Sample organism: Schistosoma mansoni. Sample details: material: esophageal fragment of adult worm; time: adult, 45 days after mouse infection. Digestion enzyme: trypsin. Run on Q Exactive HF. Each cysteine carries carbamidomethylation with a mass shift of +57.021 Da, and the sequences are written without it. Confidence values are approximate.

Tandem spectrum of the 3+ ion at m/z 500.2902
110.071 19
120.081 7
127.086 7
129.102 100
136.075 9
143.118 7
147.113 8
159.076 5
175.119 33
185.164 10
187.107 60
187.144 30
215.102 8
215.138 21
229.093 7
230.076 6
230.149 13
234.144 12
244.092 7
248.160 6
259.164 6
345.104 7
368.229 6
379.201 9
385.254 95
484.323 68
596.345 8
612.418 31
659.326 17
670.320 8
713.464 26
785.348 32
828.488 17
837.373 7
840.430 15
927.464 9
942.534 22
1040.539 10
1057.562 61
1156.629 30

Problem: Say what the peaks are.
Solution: [(175.119, "y_1+ +R"), (385.254, "y_3+ +PL"), (484.323, "y_4+ +V"), (612.418, "y_5+ +K"), (713.464, "y_6+ +T"), (828.488, "y_7+ +D"), (942.534, "y_8+ +N"), (1057.562, "y_9+ +D"), (1156.629, "y_10+ +V"), (230.149, "b_2+ +KT"), (368.229, "y_3-NH3+"), (1040.539, "y_9-NH3+"), (187.107, "int(VD-CO)"), (187.144, "int(TL-CO)"), (215.102, "int(VD)"), (215.138, "int(TL)"), (230.076, "int(DN)"), (345.104, "int(DND)")]

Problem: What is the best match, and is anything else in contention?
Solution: KTLVDNDTKVPLR
Reliability: secure

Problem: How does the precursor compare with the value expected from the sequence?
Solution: The theoretical m/z is 500.2911, which gives an error of -1.8 ppm.

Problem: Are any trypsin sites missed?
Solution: The enzyme failed to cut after K1 and K9, giving a count of 2.

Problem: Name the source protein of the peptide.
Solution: NADH-cytochrome b5 reductase (G4LXR9), residues 37 to 49.